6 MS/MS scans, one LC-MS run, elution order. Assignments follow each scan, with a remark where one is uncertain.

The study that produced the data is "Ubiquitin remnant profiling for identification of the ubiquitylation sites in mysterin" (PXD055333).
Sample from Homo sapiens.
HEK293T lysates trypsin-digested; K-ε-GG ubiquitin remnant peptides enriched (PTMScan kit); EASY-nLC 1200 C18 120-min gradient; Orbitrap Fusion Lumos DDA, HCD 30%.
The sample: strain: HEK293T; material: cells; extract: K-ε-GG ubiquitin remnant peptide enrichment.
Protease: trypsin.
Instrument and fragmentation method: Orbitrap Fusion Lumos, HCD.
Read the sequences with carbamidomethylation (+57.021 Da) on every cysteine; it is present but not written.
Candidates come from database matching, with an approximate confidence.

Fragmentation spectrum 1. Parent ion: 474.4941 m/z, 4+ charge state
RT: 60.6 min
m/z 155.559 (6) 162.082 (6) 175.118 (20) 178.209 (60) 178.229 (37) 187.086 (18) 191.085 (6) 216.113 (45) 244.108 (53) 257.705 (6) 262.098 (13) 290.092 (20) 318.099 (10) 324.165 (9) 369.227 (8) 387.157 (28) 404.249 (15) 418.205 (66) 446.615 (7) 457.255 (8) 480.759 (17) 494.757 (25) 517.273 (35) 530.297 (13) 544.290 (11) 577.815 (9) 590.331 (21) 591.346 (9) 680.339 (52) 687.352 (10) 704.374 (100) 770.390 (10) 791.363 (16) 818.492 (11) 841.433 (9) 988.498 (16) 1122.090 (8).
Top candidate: SVHK[GG]GFAFVQYVNER (99%)
Calculated monoisotopic mass: 1893.9486 Da
Error: -0.7 ppm
Explained intensity: 33%
Backbone bonds with an ion: 9 of 14
Residues whose order the peaks leave open: S1-H3, K4-F6, N13-E14
Peak annotations: y1 = 175.118; b3 = 324.165; y3 = 418.205; b8²⁺ = 494.757; y4 = 517.273; b9²⁺ = 544.290; y5 = 680.339; b6 = 770.390; y6-NH3 = 791.363; b7 = 841.433; b8 = 988.498

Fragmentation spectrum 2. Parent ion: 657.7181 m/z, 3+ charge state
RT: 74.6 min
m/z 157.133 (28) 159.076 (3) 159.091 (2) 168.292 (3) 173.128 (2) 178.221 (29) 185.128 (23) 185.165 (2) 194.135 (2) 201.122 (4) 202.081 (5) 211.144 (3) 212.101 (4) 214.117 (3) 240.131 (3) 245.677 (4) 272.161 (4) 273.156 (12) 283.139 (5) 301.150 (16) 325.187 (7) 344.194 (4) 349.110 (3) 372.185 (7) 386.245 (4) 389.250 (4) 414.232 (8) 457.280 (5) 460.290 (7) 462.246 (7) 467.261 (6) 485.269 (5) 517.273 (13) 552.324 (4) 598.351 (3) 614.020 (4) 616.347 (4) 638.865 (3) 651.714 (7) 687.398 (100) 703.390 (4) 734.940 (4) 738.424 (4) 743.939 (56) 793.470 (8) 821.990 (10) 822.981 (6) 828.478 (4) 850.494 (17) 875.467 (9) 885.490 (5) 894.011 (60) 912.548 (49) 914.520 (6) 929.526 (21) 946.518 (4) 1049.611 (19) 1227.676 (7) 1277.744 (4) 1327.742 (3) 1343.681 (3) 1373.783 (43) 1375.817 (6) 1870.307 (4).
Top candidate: IASGGVLPNIHPELLAK[GG]K (50%); alternatively IASGGVLPNIHPELLAKK[GG] (45%)
The peaks do not settle the modification site.
Peak annotations (first sequence): a2 = 157.133; int AS = 159.076; b2 = 185.128; int SGG = 202.081; int LP = 211.144; int PN = 212.101; int GGV = 214.117; b3 = 272.161; int SGGV = 301.150; int LPN = 325.187; y2 = 389.250; y3 = 460.290; int PNIH = 462.246; b6-H2O = 467.261; b6 = 485.269; b7 = 598.351; y10²⁺ = 638.865; parent-H2O³⁺ = 651.714; y11²⁺ = 687.398; y12-H2O²⁺ = 734.940; y12²⁺ = 743.939; y13²⁺ = 793.470; y14²⁺ = 821.990; y15²⁺ = 850.494; y16-NH3²⁺ = 885.490; y16²⁺ = 894.011; y7 = 912.548; y17²⁺ = 929.526; y8 = 1049.611; y11 = 1373.783

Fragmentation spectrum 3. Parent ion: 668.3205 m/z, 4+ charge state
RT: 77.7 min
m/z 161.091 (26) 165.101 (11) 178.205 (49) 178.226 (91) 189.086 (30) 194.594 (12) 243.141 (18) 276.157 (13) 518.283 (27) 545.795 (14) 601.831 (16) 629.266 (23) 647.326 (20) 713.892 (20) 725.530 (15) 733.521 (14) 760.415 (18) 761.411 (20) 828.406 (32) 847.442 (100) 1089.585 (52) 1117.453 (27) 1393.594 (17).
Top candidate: STFQSHEPEFDYLK[GG]SLEIEEK (90%)
Calculated monoisotopic mass: 2669.2497 Da
Error: +1.2 ppm
Explained intensity: 46%
Backbone bonds with an ion: 8 of 20
Residues whose order the peaks leave open: S1-T2, F3-Y12, I18-E19, E20-K21
Peak annotations: a2 = 161.091; b2 = 189.086; y2 = 276.157; y4 = 518.283; y9²⁺ = 601.831; y5 = 647.326; y6 = 760.415; y7 = 847.442; y8 = 1089.585

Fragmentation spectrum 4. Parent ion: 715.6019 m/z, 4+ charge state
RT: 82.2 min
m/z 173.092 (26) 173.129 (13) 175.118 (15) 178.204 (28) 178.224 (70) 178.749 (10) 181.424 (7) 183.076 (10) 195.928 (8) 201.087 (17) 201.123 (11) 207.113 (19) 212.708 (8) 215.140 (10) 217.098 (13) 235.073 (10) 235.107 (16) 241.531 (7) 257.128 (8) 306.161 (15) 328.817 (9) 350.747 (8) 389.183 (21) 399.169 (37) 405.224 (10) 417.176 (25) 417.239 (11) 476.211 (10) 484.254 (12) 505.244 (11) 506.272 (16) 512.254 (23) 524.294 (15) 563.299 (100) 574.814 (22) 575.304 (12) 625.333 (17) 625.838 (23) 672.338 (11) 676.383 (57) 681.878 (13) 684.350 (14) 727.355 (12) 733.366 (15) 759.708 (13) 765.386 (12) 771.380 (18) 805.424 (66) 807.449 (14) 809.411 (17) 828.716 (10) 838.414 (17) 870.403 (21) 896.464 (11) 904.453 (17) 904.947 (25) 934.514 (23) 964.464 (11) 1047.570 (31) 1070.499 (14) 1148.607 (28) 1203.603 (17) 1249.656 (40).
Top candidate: EAFSLFDK[GG]DGDGTITTK[GG]ELGTVMR (85%)
Calculated monoisotopic mass: 2858.3756 Da
Error: +1.0 ppm
Explained intensity: 61%
Backbone bonds with an ion: 14 of 23
Residues whose order the peaks leave open: E1-A2, F3-L5, F6-K8, D9-T13
Peak annotations: a2 = 173.092; int SL-CO = 173.129; y1 = 175.118; b2-H2O = 183.076; b2 = 201.087; int SL = 201.123; int FS-CO = 207.113; int TI = 215.140; int FS-H2O = 217.098; int FS = 235.107; y2 = 306.161; int GTVM = 389.183; y3 = 405.224; b4-H2O = 417.176; int FDK[GG] = 505.244; y4 = 506.272; y8²⁺ = 524.294; y5 = 563.299; y9²⁺ = 574.814; y10²⁺ = 625.333; y10²⁺ isotope = 625.838; y6 = 676.383; y11²⁺ = 681.878; y19³⁺ = 771.380; y7 = 805.424; y14-H2O²⁺ = 809.411; y15-NH3²⁺ = 838.414; y16²⁺ = 904.453; y16²⁺ isotope = 904.947; y8 = 1047.570; y9 = 1148.607; y10 = 1249.656

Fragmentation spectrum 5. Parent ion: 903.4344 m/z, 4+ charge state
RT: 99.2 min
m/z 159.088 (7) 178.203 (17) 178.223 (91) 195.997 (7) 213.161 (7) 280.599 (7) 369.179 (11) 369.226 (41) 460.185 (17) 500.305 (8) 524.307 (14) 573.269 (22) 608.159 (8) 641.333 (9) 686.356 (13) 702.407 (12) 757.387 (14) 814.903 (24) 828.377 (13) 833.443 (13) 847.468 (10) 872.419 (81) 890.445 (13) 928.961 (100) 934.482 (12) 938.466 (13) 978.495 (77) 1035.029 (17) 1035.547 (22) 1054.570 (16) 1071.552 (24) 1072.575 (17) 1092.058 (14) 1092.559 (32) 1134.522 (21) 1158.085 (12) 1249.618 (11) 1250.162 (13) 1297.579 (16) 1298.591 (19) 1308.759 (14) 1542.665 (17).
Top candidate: IEGCIIGFDEYMNLVLDDAEEIHSK[GG]TK[GG]SR (75%)
Peak annotations: int LV = 213.161; b4 = 460.185; b5 = 573.269; b6 = 686.356; y11²⁺ = 757.387; y12²⁺ = 814.903; y5 = 847.468; y13²⁺ = 872.419; b8 = 890.445; y14²⁺ = 928.961; y15²⁺ = 978.495; y16²⁺ = 1035.029; y17²⁺ = 1092.058; y17²⁺ isotope = 1092.559; b10 = 1134.522; b11 = 1297.579; b11 isotope = 1298.591; b13 = 1542.665

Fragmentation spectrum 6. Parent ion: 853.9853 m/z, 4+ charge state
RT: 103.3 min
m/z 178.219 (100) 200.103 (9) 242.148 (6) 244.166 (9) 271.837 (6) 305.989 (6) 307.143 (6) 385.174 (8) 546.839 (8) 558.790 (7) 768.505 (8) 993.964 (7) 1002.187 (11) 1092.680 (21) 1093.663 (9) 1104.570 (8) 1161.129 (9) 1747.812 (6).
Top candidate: no peptide assigned